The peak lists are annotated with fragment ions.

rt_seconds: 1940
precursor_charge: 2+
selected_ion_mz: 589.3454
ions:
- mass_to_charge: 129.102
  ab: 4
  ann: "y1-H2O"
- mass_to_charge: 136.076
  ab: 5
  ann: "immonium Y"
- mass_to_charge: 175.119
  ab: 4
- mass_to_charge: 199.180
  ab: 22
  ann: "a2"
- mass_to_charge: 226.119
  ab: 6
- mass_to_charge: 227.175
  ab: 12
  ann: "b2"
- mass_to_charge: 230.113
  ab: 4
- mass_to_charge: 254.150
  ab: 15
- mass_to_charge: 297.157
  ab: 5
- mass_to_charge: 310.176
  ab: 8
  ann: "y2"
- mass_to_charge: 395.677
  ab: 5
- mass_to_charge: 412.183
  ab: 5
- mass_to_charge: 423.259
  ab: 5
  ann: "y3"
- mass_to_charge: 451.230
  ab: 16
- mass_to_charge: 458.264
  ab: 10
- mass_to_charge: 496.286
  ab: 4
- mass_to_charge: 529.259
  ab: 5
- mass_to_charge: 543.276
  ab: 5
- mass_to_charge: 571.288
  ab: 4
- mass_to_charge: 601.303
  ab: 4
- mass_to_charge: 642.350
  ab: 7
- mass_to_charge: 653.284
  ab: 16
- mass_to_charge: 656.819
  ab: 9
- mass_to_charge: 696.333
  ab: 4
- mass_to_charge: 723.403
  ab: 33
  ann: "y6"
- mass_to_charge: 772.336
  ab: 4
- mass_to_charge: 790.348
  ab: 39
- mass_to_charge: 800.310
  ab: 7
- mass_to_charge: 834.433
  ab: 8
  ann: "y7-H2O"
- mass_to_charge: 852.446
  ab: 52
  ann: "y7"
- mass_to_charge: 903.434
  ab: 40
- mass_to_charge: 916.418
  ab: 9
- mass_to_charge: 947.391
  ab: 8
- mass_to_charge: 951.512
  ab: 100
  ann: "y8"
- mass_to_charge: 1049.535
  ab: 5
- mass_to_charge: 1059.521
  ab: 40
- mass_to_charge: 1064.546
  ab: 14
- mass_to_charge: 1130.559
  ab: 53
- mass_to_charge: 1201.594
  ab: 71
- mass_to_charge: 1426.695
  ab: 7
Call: IIVEATQLYK
Est. probability: 99%
Mods: none; Formula: C55H92N12O16; Monoisotopic mass: 1176.6754 Da; Mass error: +0.7 ppm; Explained intensity: 37%; Organism: Chlamydomonas reinhardtii; Neutral mass: 1176.676 Da; Residues whose order the peaks leave open: A5-Q7, Y9-K10
Another precursor seems to contribute: GTLAPQAAGVIHSDFER (3+, m/z 590.30): 175.119: y1; 451.230: y3; 653.284: y5; 790.348: y6; 903.434: y7; 1059.521: y9; 1130.559: y10; 1201.594: y11

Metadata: Taxon: Chlamydomonas reinhardtii. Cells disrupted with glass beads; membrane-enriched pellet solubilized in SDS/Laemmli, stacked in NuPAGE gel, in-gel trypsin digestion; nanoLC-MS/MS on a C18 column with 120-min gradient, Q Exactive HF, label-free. The digest was prepared with trypsin. Instrument = Q Exactive HF.